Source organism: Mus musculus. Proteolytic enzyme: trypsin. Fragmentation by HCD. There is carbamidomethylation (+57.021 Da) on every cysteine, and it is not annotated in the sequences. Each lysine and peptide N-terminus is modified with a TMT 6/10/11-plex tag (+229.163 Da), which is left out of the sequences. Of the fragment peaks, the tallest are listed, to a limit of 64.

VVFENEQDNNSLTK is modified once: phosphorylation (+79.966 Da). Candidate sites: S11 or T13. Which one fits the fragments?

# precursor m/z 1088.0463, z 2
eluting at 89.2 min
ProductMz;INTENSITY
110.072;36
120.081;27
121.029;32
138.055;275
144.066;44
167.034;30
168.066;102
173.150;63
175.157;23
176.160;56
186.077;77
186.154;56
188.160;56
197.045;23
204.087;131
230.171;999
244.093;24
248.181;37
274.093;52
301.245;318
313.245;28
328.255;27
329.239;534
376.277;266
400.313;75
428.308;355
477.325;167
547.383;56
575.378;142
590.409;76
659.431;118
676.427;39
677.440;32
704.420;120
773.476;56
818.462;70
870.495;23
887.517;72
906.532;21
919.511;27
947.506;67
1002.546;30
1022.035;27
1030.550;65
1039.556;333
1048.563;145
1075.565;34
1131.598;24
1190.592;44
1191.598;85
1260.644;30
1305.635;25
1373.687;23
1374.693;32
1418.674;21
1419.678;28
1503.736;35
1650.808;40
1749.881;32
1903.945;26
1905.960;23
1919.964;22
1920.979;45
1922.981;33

Agreement with y2 at 477.325 and y3 at 590.409 is found for S11 but not for T13. VVFENEQDNNS(+79.97)LTK, with S11 as the site.

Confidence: 0.99
Fragment annotation: imm F 120.081, whole tag 230.171, internal-EN 244.093, a1 301.245, b1 329.239, y1 376.277, a2 400.313, b2 428.308, y2 477.325, a3 547.383, b3 575.378, y3 590.409, y4-H3PO4 659.431, a4 676.427, b4 704.420, y5-H3PO4 773.476, b5 818.462, y6-H3PO4 887.517, a6 919.511, b6 947.506, y7-H3PO4 1002.546, b7 1075.565, b8 1190.592, y10-H3PO4 1373.687, y10-H3PO4 isotope 1374.693, b10 1418.674, b10 isotope 1419.678